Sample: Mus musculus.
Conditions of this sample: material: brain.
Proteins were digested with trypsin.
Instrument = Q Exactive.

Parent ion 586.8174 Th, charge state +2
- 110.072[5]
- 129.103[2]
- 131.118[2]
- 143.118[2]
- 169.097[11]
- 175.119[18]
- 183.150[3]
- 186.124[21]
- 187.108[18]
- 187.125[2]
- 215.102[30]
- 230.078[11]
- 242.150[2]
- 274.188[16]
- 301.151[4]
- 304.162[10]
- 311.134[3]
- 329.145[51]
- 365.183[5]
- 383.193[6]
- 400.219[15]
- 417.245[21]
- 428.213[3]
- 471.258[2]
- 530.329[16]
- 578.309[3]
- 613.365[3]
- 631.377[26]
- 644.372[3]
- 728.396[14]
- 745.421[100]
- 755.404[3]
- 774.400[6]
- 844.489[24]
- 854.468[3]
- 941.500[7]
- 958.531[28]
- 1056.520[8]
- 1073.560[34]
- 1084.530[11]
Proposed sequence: VDNVNTIIER - very high
Monoisotopic mass: 1171.6197 Da
Error: +0.5 ppm
Matched intensity: 80%
Bonds covered: 9 of 9
Precursor neutral mass: 1171.620 Da
Order not fixed by the main ion series: none
Fragment assignments: 175.119 [y1], 304.162 [y2], 417.245 [y3], 530.329 [y4], 631.377 [y5], 745.421 [y6], 844.489 [y7], 958.531 [y8], 1073.560 [y9], 215.102 [b2], 329.145 [b3], 428.213 [b4], 400.219 [y3-NH3], 613.365 [y5-H2O], 728.396 [y6-NH3], 941.500 [y8-NH3], 471.258 [y8-NH3++], 311.134 [b3-H2O], 187.108 [a2], 301.151 [a3], 578.309 [parent-NH3++], 230.078 [int DN]